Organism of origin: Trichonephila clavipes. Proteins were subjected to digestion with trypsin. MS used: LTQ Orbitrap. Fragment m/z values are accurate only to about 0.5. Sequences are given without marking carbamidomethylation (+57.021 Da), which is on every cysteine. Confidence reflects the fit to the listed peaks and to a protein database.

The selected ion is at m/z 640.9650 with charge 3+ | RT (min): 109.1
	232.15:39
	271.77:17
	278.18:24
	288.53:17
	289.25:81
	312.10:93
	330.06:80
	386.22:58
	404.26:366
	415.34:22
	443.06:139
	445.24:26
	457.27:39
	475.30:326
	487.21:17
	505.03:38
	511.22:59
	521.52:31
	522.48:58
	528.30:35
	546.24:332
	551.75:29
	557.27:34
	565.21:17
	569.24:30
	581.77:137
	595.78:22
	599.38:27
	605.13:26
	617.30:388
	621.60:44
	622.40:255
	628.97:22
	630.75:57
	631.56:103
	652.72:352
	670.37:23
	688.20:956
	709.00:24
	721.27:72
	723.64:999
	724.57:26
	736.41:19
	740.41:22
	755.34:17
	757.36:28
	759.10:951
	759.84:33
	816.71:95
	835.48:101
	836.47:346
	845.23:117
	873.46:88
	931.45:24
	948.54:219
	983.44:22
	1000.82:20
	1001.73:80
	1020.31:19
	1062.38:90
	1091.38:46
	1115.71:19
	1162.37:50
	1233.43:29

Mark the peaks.
232.15 [y2] | 278.18 [b3] | 289.25 [y3] | 386.22 [y4-18] | 404.26 [y4] | 457.27 [y5-18] | 475.30 [y5 or b12^2+] | 522.48 [y13^2+] | 528.30 [y6-18] | 546.24 [y6] | 581.77 [b15^2+] | 599.38 [y7-18] | 617.30 [y7] | 652.72 [b17^2+] | 670.37 [y8-18] | 688.20 [y8] | 709.00 [y18^2+] | 723.64 [b19^2+] | 759.10 [y9 or b20^2+] | 816.71 [b21^2+] | 836.47 [b22-18^2+] | 845.23 [b22^2+] | 931.45 [b12-18] | 1020.31 [b13] | 1091.38 [b14] | 1162.37 [b15] | 1233.43 [b16]

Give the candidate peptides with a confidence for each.
GGYGGLGGGSDAAAAAAAAADGGR
Confidence: 0.99
Lower-ranked matches: none found

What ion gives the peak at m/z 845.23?
That's b22^2+ at m/z 845.23, in other words the first 22 residues (GGYGGLGGGSDAAAAAAAAADG), charge 2+.